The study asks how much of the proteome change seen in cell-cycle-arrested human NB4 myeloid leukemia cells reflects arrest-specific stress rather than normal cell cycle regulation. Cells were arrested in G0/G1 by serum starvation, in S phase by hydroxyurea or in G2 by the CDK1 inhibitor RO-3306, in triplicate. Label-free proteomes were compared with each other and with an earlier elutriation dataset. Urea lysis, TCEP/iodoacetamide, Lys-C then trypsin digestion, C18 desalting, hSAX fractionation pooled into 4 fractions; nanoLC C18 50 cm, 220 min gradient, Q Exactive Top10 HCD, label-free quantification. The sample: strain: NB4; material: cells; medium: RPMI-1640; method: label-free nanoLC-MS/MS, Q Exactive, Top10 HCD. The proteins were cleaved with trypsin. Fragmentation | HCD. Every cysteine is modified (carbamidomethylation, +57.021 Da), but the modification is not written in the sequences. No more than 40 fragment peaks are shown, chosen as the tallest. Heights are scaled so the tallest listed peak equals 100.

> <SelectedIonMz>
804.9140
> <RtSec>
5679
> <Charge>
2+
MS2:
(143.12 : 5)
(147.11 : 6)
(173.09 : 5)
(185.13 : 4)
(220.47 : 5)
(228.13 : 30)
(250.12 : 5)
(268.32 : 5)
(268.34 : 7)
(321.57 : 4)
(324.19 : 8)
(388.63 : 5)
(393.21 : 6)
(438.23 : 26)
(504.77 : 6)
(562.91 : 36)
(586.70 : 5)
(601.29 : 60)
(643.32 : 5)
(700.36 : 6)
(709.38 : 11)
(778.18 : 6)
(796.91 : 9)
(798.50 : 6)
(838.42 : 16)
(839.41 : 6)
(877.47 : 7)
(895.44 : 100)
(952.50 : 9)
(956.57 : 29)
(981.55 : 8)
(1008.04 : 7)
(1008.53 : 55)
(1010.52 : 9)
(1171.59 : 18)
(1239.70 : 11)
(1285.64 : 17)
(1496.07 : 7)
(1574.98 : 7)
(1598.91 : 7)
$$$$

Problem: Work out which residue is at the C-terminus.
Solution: Residue: lysine (K).

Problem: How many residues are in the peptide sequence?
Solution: 13 residues.

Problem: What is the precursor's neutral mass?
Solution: It is 1607.813 Da, since (m/z − 1.00728) × 2 gives that value.

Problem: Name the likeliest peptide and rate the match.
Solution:
* [Gln->pyro-Glu]-QVLNYLGECFRVK	high, 99%

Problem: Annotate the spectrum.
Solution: 147.11 = y(1); 709.38 = y(5); 838.42 = y(6); 895.44 = y(7); 1008.53 = y(8); 504.77 = y(8)++; 1171.59 = y(9); 1285.64 = y(10); 643.32 = y(10)++; 324.19 = b(3); 438.23 = b(4); 601.29 = b(5); 228.13 = internal-LN

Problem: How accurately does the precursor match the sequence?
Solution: +0.3 ppm, based on a calculated m/z of 804.9138.

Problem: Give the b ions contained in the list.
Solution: b3, b4 and b5.

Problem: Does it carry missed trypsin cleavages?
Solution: It contains 1, located after R11.